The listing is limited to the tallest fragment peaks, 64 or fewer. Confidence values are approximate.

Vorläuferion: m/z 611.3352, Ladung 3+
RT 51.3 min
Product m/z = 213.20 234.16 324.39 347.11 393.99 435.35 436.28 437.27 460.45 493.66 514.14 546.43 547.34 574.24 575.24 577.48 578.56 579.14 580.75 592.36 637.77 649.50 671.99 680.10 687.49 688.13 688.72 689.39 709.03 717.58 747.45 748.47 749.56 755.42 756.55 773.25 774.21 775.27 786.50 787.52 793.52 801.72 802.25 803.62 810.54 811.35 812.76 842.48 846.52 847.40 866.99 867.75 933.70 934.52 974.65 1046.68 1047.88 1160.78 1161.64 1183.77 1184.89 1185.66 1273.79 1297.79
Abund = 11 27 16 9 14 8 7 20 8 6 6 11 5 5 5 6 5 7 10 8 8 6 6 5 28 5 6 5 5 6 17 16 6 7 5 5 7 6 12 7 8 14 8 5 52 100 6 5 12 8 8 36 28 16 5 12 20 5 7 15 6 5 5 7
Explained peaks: y2+ +SK 234.16 | y4+ +LL 460.45 | y7+ +GDD 747.45 | y8+ +V 846.52 | y10+ +LS 1046.68 | y11+ +H 1183.77 | y11++ 592.36 | y13++ +HL 717.58 | y15++ +GE 810.54 | y16++ +L 866.99 | b2+ +VL 213.20 | b6+ 649.50 | b7+ +H 786.50 | b7++ 393.99 | y15-H2O++ 801.72 | b7+ isotope 787.52 | y8+ isotope 847.40 | y11+ isotope 1184.89
Peptide call: VLGEHLHLSVGDDLLSK, 0.99
PTMs: none | Formula: C81H134N22O26 | Theoretical neutral mass: 1830.9840 Da | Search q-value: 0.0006 | Measured neutral mass: 1830.984 Da | Order not shown by the fragments: G3-E4, H5-L6, L8-S9, G11-D13, S16-K17

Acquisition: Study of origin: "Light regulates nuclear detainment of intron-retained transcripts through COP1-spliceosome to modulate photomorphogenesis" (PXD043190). The sample originates from Arabidopsis thaliana. Sample details: genotype: DCS4 overexpression (Flag tag); treatment: immunoprecipitation bait DCS4 (Flag tag). Enzyme: trypsin. Fragmentation was carried out by HCD, with Orbitrap Fusion as the instrument. The fragment scans are low resolution (about ±0.5 m/z).